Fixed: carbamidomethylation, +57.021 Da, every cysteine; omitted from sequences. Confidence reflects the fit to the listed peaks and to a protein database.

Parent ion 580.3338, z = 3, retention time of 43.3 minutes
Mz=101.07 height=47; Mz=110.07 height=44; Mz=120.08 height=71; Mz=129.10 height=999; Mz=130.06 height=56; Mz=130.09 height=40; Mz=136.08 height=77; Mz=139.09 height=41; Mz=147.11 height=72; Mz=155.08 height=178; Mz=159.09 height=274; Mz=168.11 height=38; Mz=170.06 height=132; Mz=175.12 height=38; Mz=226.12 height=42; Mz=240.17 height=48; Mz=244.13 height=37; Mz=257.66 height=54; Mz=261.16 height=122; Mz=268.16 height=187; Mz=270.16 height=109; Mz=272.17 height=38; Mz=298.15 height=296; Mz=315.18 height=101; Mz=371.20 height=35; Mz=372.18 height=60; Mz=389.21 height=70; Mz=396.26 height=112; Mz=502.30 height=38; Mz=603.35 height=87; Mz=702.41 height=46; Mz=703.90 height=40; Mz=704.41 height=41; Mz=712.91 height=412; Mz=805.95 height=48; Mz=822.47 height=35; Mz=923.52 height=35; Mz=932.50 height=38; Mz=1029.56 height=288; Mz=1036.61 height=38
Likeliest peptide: KWPGIKPTEVTIQNK [0.99]
Calculated monoisotopic mass: 1737.9778 Da; Precursor error: +1.0 ppm; Explained intensity: 80%
Fragment ions: 101.07 = imm(Q), 129.10 = y1-H2O, 130.09 = y1-NH3, 147.11 = y1, 155.08 = int(PG), 159.09 = imm(W), 244.13 = y2-NH3, 261.16 = y2, 268.16 = int(PGI), 298.15 = b2-NH3, 315.18 = b2, 371.20 = y3-H2O, 372.18 = y3-NH3, 389.21 = y3, 396.26 = int(PGIK), 502.30 = y4, 603.35 = y5, 702.41 = y6, 703.90 = y13-H2O(2+), 704.41 = y13-H2O(2+) isotope, 712.91 = y13(2+), 805.95 = y14(2+), 932.50 = y8, 1029.56 = y9

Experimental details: Species: Homo sapiens. The sample: material: ejaculated spermatozoa. Enzyme: trypsin. The spectra were recorded with HCD fragmentation.